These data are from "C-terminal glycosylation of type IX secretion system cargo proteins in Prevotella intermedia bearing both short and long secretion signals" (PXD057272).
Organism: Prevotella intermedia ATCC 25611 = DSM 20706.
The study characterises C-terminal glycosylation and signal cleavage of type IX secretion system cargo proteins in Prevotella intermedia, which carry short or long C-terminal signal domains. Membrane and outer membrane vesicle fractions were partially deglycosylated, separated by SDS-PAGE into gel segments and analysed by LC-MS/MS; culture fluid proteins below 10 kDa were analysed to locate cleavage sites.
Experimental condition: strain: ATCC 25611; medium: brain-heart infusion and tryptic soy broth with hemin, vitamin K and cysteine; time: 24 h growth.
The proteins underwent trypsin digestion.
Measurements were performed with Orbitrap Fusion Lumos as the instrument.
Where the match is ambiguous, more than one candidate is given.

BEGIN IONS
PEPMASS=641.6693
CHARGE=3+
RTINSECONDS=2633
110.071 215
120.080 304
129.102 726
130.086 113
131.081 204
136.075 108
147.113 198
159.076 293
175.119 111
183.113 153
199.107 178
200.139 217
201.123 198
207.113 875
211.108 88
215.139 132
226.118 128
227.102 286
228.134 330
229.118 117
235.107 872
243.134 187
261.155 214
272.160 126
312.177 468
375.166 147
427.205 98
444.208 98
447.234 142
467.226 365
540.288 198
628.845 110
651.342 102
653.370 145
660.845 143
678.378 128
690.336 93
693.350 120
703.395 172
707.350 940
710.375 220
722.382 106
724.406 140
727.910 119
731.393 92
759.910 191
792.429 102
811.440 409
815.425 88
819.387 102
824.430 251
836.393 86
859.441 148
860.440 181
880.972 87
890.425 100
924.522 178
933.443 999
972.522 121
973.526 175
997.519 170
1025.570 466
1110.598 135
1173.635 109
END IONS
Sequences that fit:
1. INIDNDNVTLSAIIDHR 0.99
Share of listed intensity explained: 22%
Cleavages seen: 10 of 16
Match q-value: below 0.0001
From protein: Glutamine--fructose-6-phosphate aminotransferase [isomerizing] (glmS, A0A1P8JKJ2)
Residues: 277-293
Organism: Prevotella intermedia
Observed mass: 1921.986 Da
Fragment ions:
  175.119 y1
  312.177 y2
  427.205 y3
  540.288 y4
  653.370 y5
  724.406 y6
  811.440 y7
  924.522 y8
  1025.570 y9
  228.134 b2
  211.108 b2-NH3
  200.139 a2
  272.160 int(LSA)
  110.071 imm(H)
Likely interfering peptide: SFLPEPYNWK (2+, m/z 640.82): y1 147.113, b2 235.107, y3 447.234, y5 707.350, y6 836.393, y7 933.443